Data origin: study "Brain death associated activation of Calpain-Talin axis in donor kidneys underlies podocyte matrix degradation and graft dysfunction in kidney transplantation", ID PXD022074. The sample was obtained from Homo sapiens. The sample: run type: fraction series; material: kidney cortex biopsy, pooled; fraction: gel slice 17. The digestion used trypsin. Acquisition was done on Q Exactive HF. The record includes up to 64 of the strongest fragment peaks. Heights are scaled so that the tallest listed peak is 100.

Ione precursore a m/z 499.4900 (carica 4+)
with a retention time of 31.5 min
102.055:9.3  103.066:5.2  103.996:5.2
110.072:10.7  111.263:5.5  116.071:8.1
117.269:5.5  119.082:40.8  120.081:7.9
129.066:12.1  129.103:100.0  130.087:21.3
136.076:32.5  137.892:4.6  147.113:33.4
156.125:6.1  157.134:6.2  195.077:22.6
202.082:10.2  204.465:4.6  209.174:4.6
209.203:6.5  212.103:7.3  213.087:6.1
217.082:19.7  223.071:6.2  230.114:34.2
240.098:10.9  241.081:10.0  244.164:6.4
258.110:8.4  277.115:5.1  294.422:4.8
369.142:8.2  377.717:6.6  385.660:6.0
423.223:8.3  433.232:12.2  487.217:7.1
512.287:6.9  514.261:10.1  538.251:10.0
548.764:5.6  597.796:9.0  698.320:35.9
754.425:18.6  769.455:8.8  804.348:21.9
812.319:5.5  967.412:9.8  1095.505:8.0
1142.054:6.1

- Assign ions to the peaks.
  147.113 -> y(1), 423.223 -> y(3), 538.251 -> y(4), 804.348 -> y(6), 967.412 -> y(7), 1095.505 -> y(8), 597.796 -> y(9)++, 698.320 -> y(11)++, 230.114 -> b(2), 487.217 -> b(4), 129.103 -> y(1)-H2O, 130.087 -> y(1)-NH3, 212.103 -> b(2)-H2O, 213.087 -> b(2)-NH3, 102.055 -> immonium E, 110.072 -> immonium H, 120.081 -> immonium F, 136.076 -> immonium Y

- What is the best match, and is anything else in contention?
  TQEQISNVKYHEDFEK
Confidence: high, 99%